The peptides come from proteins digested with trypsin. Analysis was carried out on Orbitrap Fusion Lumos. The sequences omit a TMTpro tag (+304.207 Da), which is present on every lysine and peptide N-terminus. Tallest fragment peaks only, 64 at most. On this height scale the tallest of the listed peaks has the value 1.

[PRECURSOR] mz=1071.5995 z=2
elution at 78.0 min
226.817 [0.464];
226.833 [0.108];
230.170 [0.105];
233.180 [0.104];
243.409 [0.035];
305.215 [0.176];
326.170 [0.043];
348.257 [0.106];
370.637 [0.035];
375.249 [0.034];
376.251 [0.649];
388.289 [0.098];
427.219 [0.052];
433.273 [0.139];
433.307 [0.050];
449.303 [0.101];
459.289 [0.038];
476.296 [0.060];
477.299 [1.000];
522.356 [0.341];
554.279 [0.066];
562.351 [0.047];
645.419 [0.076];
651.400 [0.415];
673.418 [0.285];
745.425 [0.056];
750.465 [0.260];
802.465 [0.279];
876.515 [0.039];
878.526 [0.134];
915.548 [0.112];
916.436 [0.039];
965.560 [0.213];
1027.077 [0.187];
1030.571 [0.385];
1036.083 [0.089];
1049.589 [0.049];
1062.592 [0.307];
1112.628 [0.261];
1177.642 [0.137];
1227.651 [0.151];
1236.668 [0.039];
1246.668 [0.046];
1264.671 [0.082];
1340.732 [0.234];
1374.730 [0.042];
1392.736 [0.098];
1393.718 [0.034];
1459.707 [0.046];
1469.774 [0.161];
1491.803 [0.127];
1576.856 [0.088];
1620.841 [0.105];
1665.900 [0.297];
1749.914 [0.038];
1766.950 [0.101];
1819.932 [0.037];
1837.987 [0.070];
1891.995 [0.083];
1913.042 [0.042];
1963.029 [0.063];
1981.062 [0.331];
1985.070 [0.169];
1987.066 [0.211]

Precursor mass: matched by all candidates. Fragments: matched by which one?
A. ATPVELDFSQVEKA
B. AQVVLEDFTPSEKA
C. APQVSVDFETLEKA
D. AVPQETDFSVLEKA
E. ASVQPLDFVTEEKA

Option A, ATPVELDFSQVEKA. Count of matched b and y ions: 23 for A, 7 for B, 7 for C, 7 for D and 8 for E.

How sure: 0.99
Peak identities:
522.356  y2+
651.400  y3+
750.465  y4+
878.526  y5+
965.560  y6+
1112.628  y7+
1227.651  y8+
1340.732  y9+
1469.774  y10+
1665.900  y12+
1766.950  y13+
376.251  b1+
477.299  b2+
673.418  b4+
802.465  b5+
915.548  b6+
1030.571  b7+
1177.642  b8+
1264.671  b9+
1392.736  b10+
1491.803  b11+
1620.841  b12+
1027.077  b13++
1749.914  y13-NH3+
459.289  b2-H2O+
1246.668  b9-H2O+
1374.730  b10-H2O+
348.257  a1+
449.303  a2+
1062.592  precursor-H2O++
326.170  int. PVE
427.219  int. TPVE
554.279  int. PVELD
562.351  int. EK
305.215  intact tag